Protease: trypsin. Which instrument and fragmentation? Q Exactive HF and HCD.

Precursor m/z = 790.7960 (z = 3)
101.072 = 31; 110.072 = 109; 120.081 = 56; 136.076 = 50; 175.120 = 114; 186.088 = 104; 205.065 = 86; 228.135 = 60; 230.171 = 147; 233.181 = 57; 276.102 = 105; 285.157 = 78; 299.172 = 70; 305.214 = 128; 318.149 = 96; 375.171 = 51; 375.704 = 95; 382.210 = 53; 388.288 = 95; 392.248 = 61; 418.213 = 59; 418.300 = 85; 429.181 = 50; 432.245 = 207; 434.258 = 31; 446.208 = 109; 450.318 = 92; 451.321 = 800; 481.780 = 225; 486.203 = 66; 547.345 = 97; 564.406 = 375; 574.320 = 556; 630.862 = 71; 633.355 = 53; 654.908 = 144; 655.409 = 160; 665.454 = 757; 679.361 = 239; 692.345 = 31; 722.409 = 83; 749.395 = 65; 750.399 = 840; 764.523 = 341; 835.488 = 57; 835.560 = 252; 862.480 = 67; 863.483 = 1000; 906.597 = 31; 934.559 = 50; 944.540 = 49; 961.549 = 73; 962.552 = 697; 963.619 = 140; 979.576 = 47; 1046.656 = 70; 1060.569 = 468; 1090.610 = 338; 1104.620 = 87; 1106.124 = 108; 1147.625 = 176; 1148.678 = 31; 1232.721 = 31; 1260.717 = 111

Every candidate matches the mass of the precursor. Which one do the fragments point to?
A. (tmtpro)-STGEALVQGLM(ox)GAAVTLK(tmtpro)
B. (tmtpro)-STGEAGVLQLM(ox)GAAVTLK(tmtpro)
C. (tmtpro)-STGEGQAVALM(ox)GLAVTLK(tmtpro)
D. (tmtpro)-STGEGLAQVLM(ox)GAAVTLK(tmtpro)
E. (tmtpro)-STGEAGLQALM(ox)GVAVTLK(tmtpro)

A fits best. For the b and y ions, the match counts are 15 for A, 12 for B, 7 for C, 11 for D and 8 for E.

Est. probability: 0.99
Ions assigned: imm(Q) = 101.072 | internal QG = 186.088 | internal M(ox)G = 205.065 | internal VQ = 228.135 | internal M(ox)GA = 276.102 | internal VQG = 285.157 | internal QGL = 299.172 | tag ion = 305.214 | internal GLM(ox) = 318.149 | internal GLM(ox)G = 375.171 | b(1) = 392.248 | internal QGLM(ox) = 446.208 | y(1) = 451.321 | y(2) = 564.406 | y(3) = 665.454 | b(4) = 679.361 | b(5) = 750.399 | y(4) = 764.523 | a(6) = 835.488 | y(5) = 835.560 | b(6) = 863.483 | y(6) = 906.597 | a(7) = 934.559 | b(7)-18 = 944.540 | b(7) = 962.552 | y(7) = 963.619 | y(8)-64 = 1046.656 | b(8) = 1090.610 | b(9) = 1147.625 | a(10) = 1232.721 | b(10) = 1260.717